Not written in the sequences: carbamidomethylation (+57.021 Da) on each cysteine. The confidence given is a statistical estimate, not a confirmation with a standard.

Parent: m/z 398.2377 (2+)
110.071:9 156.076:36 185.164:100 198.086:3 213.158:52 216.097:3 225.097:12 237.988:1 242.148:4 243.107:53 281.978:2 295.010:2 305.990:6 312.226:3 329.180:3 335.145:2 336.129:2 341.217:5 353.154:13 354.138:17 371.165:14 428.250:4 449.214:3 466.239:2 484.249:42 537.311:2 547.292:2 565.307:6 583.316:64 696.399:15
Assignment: VLVLQSH
Confidence in the match: 0.99
Modified residues: none | Backbone bonds with an ion: 6 of 6 | Observed mass: 794.461 Da | Order not shown by the fragments: none
Ions assigned:
* 110.07 = imm(H)
* 156.08 = y1
* 185.16 = a2
* 198.09 = internal-QS-18
* 213.16 = b2
* 216.10 = internal-QS
* 225.10 = y2-18
* 242.15 = internal-LQ
* 243.11 = y2
* 312.23 = b3
* 329.18 = internal-LQS
* 341.22 = internal-VLQ
* 353.15 = y3-18
* 354.14 = y3-17
* 371.17 = y3
* 428.25 = internal-VLQS
* 466.24 = y4-18
* 484.25 = y4
* 565.31 = y5-18
* 583.32 = y5
* 696.40 = y6

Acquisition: The analysed material came from Homo sapiens. Fragmented using HCD.